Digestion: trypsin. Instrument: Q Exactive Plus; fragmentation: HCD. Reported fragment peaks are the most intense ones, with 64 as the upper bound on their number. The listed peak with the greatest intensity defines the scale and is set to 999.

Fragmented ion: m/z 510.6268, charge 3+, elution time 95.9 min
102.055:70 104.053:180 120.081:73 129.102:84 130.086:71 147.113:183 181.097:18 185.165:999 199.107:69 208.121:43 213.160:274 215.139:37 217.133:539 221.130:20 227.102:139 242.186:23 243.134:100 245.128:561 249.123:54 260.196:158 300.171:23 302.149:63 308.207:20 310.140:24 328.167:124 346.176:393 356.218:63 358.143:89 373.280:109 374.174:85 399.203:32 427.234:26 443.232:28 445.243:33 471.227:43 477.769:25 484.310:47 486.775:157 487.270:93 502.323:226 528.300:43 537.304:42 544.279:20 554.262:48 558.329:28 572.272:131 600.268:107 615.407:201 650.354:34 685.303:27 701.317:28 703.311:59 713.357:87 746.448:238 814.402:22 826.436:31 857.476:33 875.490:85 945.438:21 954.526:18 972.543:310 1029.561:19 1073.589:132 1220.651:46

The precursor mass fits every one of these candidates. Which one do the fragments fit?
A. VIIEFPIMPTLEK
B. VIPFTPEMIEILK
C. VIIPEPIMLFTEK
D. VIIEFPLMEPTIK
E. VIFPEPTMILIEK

Select B (VIPFTPEMIEILK).

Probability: 99%
What each peak is: y(1) 147.113, y(2) 260.196, y(3) 373.280, y(4) 502.323, y(5) 615.407, y(5)++ 308.207, y(6) 746.448, y(7) 875.490, y(8) 972.543, y(8)++ 486.775, y(9) 1073.589, y(9)++ 537.304, y(10) 1220.651, b(2) 213.160, b(5) 558.329, y(1)-H2O 129.102, y(1)-NH3 130.086, y(2)-H2O 242.186, y(4)-H2O 484.310, y(7)-H2O 857.476, y(8)-H2O 954.526, y(8)-H2O++ 477.769, y(11)-H2O++ 650.354, a(2) 185.165, int(TP-H2O) 181.097, int(TP) 199.107, int(IE-CO) 215.139, int(PF-CO) 217.133, int(FT-CO) 221.130, int(PE) 227.102, int(IE) 243.134, int(PF) 245.128, int(FT) 249.123, int(PFT-H2O) 328.167, int(PFT) 346.176, int(IEI) 356.218, int(PEM) 358.143, int(EMI) 374.174, int(PFTP) 443.232, int(PEMI) 471.227, int(PFTPE) 572.272, int(PEMIE) 600.268, int(PFTPEM) 703.311, int(PEMIEI) 713.357, immonium E 102.055, immonium M 104.053, immonium F 120.081